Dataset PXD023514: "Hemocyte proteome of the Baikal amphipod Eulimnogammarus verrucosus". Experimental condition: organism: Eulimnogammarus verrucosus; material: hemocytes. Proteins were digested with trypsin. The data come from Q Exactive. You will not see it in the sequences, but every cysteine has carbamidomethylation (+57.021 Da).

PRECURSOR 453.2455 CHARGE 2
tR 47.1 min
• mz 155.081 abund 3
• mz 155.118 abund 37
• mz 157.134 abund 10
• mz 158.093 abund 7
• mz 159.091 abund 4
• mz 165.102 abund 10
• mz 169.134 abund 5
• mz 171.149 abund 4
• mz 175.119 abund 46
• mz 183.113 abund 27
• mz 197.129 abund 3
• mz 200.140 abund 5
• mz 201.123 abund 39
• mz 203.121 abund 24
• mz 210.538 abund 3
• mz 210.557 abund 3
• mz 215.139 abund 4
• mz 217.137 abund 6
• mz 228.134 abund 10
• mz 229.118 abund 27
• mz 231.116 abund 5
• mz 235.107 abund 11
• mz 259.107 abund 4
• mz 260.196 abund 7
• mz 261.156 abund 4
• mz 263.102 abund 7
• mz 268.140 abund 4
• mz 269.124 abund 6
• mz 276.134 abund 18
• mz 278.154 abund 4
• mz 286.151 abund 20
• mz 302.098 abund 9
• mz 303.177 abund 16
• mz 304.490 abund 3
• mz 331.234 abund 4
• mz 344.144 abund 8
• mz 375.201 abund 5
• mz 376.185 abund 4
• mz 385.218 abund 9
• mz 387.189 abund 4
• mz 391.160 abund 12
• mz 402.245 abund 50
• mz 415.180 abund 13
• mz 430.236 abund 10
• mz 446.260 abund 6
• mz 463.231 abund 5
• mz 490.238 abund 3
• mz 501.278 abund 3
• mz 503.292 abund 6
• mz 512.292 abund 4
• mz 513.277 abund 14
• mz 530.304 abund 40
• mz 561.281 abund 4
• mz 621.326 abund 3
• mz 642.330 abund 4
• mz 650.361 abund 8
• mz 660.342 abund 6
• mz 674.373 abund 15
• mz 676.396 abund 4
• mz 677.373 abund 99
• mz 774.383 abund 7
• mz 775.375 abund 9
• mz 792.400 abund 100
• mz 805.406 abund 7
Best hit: IDFQVQR (confidence 0.99)
PTMs: none
Monoisotopic mass: 904.4767 Da
Precursor error: -0.2 ppm
Cleavages seen: 6 of 6
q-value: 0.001
Order not fixed by the main ion series: none
What each peak is: 792.400 y6, 677.373 y5, 402.245 y3, 175.119 y1, 530.304 y4, 201.123 a2, 229.118 b2, 286.151 y2-NH3, 276.134 FQ internal, 303.177 y2, 513.277 y4-NH3, 391.160 DFQ internal, 235.107 DF-CO internal, 228.134 QV internal, 775.375 y6-NH3, 385.218 y3-NH3, 263.102 DF internal, 774.383 y6-H2O, 158.093 y1-NH3, 660.342 y5-NH3, 200.140 QV-CO internal, 375.201 FQV internal, 512.292 y4-H2O, 376.185 b3